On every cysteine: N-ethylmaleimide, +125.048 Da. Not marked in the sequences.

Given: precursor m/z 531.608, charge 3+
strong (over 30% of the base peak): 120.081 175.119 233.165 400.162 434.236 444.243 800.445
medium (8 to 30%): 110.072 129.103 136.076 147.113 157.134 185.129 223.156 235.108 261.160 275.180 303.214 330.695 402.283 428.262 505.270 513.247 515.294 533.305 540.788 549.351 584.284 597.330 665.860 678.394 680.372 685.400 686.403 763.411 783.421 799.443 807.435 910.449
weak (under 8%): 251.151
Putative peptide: DFHIATTEEFVKR [confident]
PTMs: none | Calculated monoisotopic mass: 1591.7995 Da | Share of listed intensity explained: 53% | Bond coverage: 10 of 12 | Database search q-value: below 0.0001 | Order not shown by the fragments: D1-F2
Labelled peaks:
* 110.072 = Imm-H
* 120.081 = Imm-F
* 157.134 = internal IA-CO
* 175.119 = y1
* 185.129 = internal IA
* 223.156 = internal HI-CO
* 235.108 = a2
* 251.151 = internal HI
* 275.180 = y4^2
* 303.214 = y2
* 330.695 = y5-H2O^2
* 400.162 = b3
* 402.283 = y3
* 444.243 = y11^3
* 505.270 = y8^2
* 513.247 = b4
* 540.788 = y9^2
* 549.351 = y4
* 584.284 = b5
* 597.330 = y10^2
* 665.860 = y11^2
* 678.394 = y5
* 807.435 = y6
Probably mixed in: FLNGLSPGVR/2 at m/z 530.30, with b2 261.160, y4 428.262, y5 515.294, y7 685.400, y8 799.443

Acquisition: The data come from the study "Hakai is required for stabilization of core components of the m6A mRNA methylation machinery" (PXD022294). Sample from Drosophila melanogaster. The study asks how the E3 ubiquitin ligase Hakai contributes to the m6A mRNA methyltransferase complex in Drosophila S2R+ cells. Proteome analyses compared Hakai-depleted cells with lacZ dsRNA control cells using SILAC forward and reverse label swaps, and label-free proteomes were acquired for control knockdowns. Recorded for this sample: strain: S2R+; material: cells; genotype: control knockdown (lacZ dsRNA). Protease for the digest: trypsin. Instrument: Q Exactive Plus, HCD.